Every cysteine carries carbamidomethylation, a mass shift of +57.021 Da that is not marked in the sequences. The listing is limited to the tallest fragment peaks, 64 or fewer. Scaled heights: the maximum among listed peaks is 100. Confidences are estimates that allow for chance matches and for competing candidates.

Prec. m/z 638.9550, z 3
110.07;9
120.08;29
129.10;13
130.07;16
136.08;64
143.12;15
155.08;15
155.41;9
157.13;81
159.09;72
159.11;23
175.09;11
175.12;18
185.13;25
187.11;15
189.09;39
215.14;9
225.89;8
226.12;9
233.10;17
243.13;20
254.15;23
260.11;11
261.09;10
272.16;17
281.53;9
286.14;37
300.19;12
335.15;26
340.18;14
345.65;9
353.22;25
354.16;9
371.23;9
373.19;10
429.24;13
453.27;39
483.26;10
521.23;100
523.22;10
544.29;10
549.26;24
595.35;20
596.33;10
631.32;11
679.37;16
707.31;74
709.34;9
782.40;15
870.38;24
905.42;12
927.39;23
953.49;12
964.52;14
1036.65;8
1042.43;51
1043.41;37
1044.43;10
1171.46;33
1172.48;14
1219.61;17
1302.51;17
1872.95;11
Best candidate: AISVLEMEN[Deamidated]GYWWCR - 99%
Molecular formula: C86H123N21O25S2
Calculated monoisotopic mass: 1913.8440 Da
Error: -0.5 ppm
Intensity explained: 60%
Cleavages seen: 12 of 14
Neutral mass: 1913.843 Da
Stretches of unproven order: A1-I2, L5-E6
Peak identities: 521.23 y3 | 157.13 a2 | 707.31 y4 | 159.09 W immonium | 136.08 Y immonium | 1042.43 y7 | 1171.46 y8 | 335.15 y2 | 185.13 b2 | 353.22 b4-18 | 870.38 y5 | 927.39 y6 | 159.11 int(SV-28) | 254.15 b3-18 | 595.35 b6-18 | 243.13 int(LE) | 175.12 y1 | 233.10 int(EM-28) | 1302.51 y9 | 272.16 b3 | 187.11 int(SV) | 300.19 int(ISV) | 261.09 int(EM) | 354.16 y4^2+ | 215.14 int(LE-28) | 371.23 b4 | 345.65 y4-17^2+

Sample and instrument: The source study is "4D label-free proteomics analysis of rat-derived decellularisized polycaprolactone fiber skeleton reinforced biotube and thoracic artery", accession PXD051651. The sample was taken from Rattus norvegicus. The sample: material: decellularized polycaprolactone fiber reinforced biotube. Digestion was done with trypsin. Spectra were acquired by HCD fragmentation; the instrument was Orbitrap Fusion.